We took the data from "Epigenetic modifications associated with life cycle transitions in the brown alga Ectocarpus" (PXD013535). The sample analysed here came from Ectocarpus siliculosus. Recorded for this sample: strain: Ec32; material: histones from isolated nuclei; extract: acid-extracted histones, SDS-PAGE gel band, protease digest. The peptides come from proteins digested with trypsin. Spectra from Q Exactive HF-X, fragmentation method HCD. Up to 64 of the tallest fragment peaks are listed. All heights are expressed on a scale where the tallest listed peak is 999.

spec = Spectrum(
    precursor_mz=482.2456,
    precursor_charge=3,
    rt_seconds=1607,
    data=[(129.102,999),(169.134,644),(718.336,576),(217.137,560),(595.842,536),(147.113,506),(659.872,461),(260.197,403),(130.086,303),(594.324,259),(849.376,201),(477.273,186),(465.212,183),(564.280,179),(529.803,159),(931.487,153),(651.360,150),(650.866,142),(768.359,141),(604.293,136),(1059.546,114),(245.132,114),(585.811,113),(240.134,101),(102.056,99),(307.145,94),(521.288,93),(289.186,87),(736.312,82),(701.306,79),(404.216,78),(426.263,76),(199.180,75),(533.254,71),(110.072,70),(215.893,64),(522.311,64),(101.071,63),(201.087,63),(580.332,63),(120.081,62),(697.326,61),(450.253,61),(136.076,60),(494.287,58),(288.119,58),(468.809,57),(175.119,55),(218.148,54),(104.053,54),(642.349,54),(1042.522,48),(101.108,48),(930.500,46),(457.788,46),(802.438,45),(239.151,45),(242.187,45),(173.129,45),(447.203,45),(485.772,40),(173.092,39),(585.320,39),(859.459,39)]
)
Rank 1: STVHSANALVGTC(cam)K
Probability correct: 0.90
Mods: carbamidomethylation on C13 | Molecular formula: C59H101N19O21S | Calculated mass: 1443.7140 Da | Cleavages seen: 6 of 13 | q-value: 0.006 | Protein match: Glucose-methanol-choline oxidoreductase N-terminal domain-containing protein (Esi_0003_0214, D7FW40) | Taxon: Ectocarpus siliculosus | Observed mass: 1443.715 Da
Fragment assignments:
- y_1-18, 129.10
- y_1, 147.11
- y_1-17, 130.09
- y_4, 465.21
- y_5, 564.28
- b_8, 768.36
- y_2, 307.15
- H immonium, 110.07
- b_7, 697.33
- K immonium, 101.11
- y_4-18, 447.20
Probably mixed in: LMNAEDAAK/2 at m/z 481.73, with y_2 218.15, b_2 245.13, y_3 289.19, y_4 404.22, y_5 533.25, y_6 604.29, y_7 718.34, y_8 849.38